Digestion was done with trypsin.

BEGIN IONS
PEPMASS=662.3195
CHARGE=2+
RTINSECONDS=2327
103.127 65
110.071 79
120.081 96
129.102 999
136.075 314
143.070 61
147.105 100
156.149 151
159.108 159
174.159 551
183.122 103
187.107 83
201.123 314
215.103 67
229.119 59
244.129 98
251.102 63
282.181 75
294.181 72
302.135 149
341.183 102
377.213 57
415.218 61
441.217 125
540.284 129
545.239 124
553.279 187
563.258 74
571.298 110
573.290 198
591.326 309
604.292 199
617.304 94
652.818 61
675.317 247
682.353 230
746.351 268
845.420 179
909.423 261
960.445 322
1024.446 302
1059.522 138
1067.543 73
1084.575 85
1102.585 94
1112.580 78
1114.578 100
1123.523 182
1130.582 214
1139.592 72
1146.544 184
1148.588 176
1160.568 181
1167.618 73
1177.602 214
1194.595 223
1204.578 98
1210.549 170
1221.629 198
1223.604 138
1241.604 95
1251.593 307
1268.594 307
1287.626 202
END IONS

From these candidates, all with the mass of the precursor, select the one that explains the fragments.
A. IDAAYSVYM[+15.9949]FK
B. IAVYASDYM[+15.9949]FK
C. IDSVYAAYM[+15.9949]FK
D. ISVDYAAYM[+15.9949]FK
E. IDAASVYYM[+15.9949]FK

Answer: D (ISVDYAAYM[+15.9949]FK).

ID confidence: confident
Peaks accounted for:
120.081  imm(F)
129.102  y1-H2O
136.075  imm(Y)
201.123  b2
282.181  b3-H2O
294.181  y2
302.135  SVD internal
415.218  b4
441.217  y3
540.284  y4-CH4SO
604.292  y4
675.317  y5
682.353  y6-CH4SO
746.351  y6
845.420  y7-CH4SO
909.423  y7
960.445  y8-CH4SO
1024.446  y8
1059.522  y9-CH4SO
1123.523  y9
1146.544  y10-CH4SO
1210.549  y10